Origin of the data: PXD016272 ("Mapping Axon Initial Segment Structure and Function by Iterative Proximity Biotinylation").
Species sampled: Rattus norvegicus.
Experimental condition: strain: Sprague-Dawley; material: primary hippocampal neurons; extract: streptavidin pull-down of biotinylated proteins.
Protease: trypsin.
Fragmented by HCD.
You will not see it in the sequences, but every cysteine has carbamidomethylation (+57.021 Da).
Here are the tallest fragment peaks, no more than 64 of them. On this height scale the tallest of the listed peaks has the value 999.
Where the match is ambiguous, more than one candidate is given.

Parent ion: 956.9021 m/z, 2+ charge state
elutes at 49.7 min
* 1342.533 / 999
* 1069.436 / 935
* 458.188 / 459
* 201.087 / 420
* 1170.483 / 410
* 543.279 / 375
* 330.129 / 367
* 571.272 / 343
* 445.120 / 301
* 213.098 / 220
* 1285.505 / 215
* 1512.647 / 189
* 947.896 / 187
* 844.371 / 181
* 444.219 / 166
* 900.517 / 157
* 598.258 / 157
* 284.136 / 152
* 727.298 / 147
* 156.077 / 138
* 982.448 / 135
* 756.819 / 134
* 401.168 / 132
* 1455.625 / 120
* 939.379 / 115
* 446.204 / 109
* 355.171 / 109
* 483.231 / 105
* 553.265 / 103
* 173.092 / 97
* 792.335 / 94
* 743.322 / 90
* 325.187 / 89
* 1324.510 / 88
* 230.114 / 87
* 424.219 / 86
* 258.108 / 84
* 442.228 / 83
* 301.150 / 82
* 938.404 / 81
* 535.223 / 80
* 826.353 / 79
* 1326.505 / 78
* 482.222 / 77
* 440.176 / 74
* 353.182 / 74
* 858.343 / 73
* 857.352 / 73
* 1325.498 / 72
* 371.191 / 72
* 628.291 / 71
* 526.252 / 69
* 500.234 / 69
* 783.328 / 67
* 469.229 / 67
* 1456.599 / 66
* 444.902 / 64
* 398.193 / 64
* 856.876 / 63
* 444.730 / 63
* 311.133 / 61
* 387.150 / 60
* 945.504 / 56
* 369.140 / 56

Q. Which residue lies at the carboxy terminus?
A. Histidine, H.

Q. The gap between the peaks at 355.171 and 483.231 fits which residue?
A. A residue mass of 128.059, that of glutamine (Q), matches the observed gap of 128.060.

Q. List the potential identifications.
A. AEEAGIGDTPNMEDQAAGH [0.99]

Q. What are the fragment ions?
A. 156.077 -> y1 | 213.098 -> y2 | 284.136 -> y3 | 355.171 -> y4 | 483.231 -> y5 | 598.258 -> y6 | 727.298 -> y7 | 858.343 -> y8 | 1069.436 -> y10 | 535.223 -> y10^2+ | 1170.483 -> y11 | 1285.505 -> y12 | 1342.533 -> y13 | 1455.625 -> y14 | 1512.647 -> y15 | 756.819 -> y15^2+ | 792.335 -> y16^2+ | 201.087 -> b2 | 330.129 -> b3 | 401.168 -> b4 | 458.188 -> b5 | 571.272 -> b6 | 628.291 -> b7 | 743.322 -> b8 | 844.371 -> b9 | 1324.510 -> y13-18 | 1325.498 -> y13-17 | 440.176 -> b5-18 | 553.265 -> b6-18 | 826.353 -> b9-18 | 173.092 -> a2 | 543.279 -> a6 | 947.896 -> precursor-18^2+ | 258.108 -> int. EAG | 371.191 -> int. EAGI | 387.150 -> int. EEAG | 1326.505 -> y13-17 M+1

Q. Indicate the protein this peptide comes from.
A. Microtubule-associated protein tau (Mapt, P19332), residues 92 to 110; the same sequence is also encoded elsewhere (other genes: 1).

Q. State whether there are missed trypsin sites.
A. None were missed.

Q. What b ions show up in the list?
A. b2, b3, b4, b5, b6, b7, b8 and b9.